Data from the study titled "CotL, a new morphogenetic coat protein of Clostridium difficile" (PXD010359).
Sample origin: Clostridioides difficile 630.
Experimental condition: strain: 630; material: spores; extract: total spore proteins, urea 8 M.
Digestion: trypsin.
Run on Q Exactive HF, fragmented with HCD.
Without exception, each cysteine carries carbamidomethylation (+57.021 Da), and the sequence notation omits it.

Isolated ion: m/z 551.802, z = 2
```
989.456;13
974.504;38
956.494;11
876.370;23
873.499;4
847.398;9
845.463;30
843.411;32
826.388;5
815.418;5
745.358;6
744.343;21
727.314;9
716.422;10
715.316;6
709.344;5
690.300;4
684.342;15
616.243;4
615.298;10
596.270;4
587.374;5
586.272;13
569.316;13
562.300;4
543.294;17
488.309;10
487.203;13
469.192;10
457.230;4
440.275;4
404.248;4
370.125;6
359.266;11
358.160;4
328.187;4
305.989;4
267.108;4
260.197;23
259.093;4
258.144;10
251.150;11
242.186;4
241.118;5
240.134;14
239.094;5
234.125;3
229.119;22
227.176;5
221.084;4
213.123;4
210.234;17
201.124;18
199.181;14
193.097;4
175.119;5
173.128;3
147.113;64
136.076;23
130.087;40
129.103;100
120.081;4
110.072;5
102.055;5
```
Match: KEEEVEVIK
Confidence in the match: 0.99
Modifications: none
Calculated monoisotopic mass: 1101.5918 Da
Cleavages seen: 8 of 8
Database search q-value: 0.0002
Residues the ladder does not order: none
Identified fragments: 102.055 (immonium E), 129.103 (y1-H2O), 130.087 (y1-NH3), 147.113 (y1), 201.124 (internal-EV-CO), 229.119 (internal-EV), 240.134 (b2-H2O), 241.118 (b2-NH3), 242.186 (y2-H2O), 258.144 (b2), 259.093 (internal-EE), 260.197 (y2), 328.187 (internal-VEV), 358.160 (internal-EEV), 359.266 (y3), 457.230 (internal-EVEV), 487.203 (internal-EEEV), 488.309 (y4), 543.294 (precursor-NH3++), 587.374 (y5), 615.298 (b5), 716.422 (y6), 727.314 (b6-NH3), 744.343 (b6), 815.418 (a7), 826.388 (b7-NH3), 843.411 (b7), 845.463 (y7), 956.494 (b8), 974.504 (y8)